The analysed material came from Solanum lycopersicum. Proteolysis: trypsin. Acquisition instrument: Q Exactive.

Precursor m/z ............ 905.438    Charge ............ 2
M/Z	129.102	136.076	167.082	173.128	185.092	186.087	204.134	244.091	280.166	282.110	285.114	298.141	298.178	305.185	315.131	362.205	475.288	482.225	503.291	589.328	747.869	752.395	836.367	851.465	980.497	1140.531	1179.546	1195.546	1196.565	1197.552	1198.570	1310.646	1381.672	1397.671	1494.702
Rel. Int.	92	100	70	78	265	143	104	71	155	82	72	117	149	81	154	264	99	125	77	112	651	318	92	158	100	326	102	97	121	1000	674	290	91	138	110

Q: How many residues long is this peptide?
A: 17 residues.

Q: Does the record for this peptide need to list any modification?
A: Yes, namely carbamidomethylation on C8.

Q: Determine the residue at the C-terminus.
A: K (lysine).

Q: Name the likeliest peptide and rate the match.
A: LSDPSIGC(+57.02)EVYNLGTGK (99%)

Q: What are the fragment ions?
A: y11 1197.552 | y14^2+ 747.869 | y10 1140.531 | y7 752.395 | y12 1310.646 | internal PS 185.092 | y4 362.205 | y8 851.465 | internal PSI-18 280.166 | internal PSI 298.178 | y13 1397.671 | b5-18 482.225 | b3-18 298.141 | y6 589.328 | y14 1494.702 | y2 204.134 | y11-18 1179.546 | y9 980.497 | immonium Y 136.076 | y5 475.288 | y1-18 129.102 | y3 305.185 | a2 173.128 | internal PS-18 167.082